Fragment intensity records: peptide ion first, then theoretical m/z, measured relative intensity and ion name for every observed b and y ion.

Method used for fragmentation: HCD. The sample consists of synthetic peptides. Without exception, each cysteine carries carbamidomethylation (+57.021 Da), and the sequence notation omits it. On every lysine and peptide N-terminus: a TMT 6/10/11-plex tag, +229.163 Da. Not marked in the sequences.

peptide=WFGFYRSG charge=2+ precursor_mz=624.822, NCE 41
163.071	20	y2
319.172	13	y3
416.250	55	b1
482.236	11	y4
543.790	11	b6(2+)
563.318	30	b2
587.306	4	b7(2+)
620.339	100	b3
629.304	7	y5
686.326	25	y6
767.408	74	b4
833.394	50	y7
930.471	18	b5

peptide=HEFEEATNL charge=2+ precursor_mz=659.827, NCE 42
132.102	5	y1
246.145	11	y2
347.193	1	y3
367.229	63	b1
386.695	62	b4(2+)
451.216	41	b5(2+)
486.735	4	b6(2+)
496.272	100	b2
643.340	40	b3
772.383	43	b4
901.425	28	b5
972.462	8	b6

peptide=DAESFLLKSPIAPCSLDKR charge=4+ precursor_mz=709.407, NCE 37
175.119	11	y1
266.692	100	y2(2+)
324.206	3	y3(2+)
345.197	11	b1
416.234	4	b2
424.264	3	y5(2+)
532.377	16	y2
545.277	11	b3
552.805	20	y7(2+)
588.324	11	y8(2+)
610.694	10	y12(3+)
632.309	11	b4
644.866	2	y9(2+)
647.404	2	y3
648.389	10	y13(3+)
681.905	42	b8(2+)
686.083	7	y14(3+)
693.392	30	y10(2+)
725.421	34	b9(2+)
735.106	2	y15(3+)
736.908	25	y11(2+)
764.117	7	y16(3+)
773.948	3	b10(2+)
779.377	25	b5
807.131	4	y17(3+)
830.490	26	b11(2+)
830.810	11	y18(3+)
847.520	2	y5
866.008	30	b12(2+)
887.503	16	b18(3+)
892.461	25	b6
915.537	11	y12(2+)
972.079	7	y13(2+)
994.550	1	b14(2+)
1005.545	12	b7
1007.551	2	y6
1028.621	2	y14(2+)
1038.066	1	b15(2+)
1102.156	1	y15(2+)
1104.603	21	y7
1152.121	19	b17(2+)
1175.640	8	y8
1288.724	2	y9
1362.803	1	b8
1385.777	7	y10
1472.809	3	y11

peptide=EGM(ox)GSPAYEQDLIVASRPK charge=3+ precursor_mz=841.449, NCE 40
237.168	1	y2(2+)
315.218	3	y3(2+)
358.734	2	y4(2+)
359.213	33	b1
376.276	19	y1
394.253	4	y5(2+)
416.234	22	b2
443.787	6	y6(2+)
473.328	100	y2
500.329	6	y7(2+)
556.871	34	y8(2+)
563.270	6	b3
614.385	1	y9(2+)
620.291	7	b4
629.430	5	y3
678.414	9	y10(2+)
707.323	30	b5
716.462	13	y4
742.935	3	y11(2+)
787.499	38	y5
824.467	7	y12(2+)
875.413	25	b7
886.567	57	y6
908.512	11	y14(2+)
952.028	2	y15(2+)
980.539	3	y16(2+)
999.651	40	y7
1038.476	8	b8
1112.735	33	y8
1167.519	3	b9
1227.762	26	y9
1355.821	19	y10
1410.604	3	b11
1484.863	19	y11
1647.927	11	y12
1718.964	5	y13
1816.017	8	y14